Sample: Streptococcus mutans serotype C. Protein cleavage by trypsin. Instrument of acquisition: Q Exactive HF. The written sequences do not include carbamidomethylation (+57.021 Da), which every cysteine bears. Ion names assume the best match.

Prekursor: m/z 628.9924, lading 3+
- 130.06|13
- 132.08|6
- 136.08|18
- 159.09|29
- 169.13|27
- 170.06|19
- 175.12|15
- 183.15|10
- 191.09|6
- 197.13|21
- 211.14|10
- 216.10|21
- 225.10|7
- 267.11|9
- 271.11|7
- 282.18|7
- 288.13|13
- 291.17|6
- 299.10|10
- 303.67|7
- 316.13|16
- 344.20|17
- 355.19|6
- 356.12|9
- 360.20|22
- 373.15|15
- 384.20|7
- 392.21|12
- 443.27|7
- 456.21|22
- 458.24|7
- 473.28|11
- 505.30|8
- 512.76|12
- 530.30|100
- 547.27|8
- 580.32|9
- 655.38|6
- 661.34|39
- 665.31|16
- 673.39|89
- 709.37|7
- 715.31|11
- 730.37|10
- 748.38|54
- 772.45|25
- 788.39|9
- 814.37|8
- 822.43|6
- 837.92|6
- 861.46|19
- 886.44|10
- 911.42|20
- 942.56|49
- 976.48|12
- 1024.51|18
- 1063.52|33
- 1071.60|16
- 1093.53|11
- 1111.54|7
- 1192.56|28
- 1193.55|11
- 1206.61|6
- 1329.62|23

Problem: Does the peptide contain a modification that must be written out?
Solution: Modifications to report: none.

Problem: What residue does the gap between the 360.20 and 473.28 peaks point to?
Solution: For a gap of 113.08, the match is leucine or isoleucine (L/I), with residue mass 113.08.

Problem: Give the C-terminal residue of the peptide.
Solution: R, that is, arginine.

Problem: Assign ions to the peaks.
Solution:
ion	m/z
internal-PV-CO	169.13
y1+	175.12
a2+	183.15
internal-PV	197.13
b2+	211.14
internal-HE	267.11
internal-PVF	344.20
y3+	360.20
internal-FVH	384.20
internal-PVFV	443.27
y4+	473.28
b9++	512.76
y5+	530.30
internal-PVFVH	580.32
y6+	661.34
y12++	665.31
internal-PVFVHE	709.37
y7-H2O+	730.37
y7+	748.38
y15++	837.92
y8+	861.46
y16++	886.44
y9+	976.48
b9+	1024.51
y10+	1063.52
y11+	1192.56
b11-H2O+	1206.61
y12+	1329.62

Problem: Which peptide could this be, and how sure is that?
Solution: IPVFVHESDLSMGLANR
Conf.: high
Also possible: none

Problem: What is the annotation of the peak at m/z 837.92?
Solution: The peak at m/z 837.92 is the ion y15++, which here means the last 15 residues (VFVHESDLSMGLANR), charge 2+.

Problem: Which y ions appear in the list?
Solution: y1, y3, y4, y5, y6, y7, y8, y9, y10, y11, y12, y15 and y16.

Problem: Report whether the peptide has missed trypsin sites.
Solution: None were missed.

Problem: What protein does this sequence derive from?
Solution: UDP-N-acetylglucosamine--N-acetylmuramyl-(pentapeptide) pyrophosphoryl-undecaprenol N-acetylglucosamine transferase (murG, Q8DVE2), residues 119 to 135.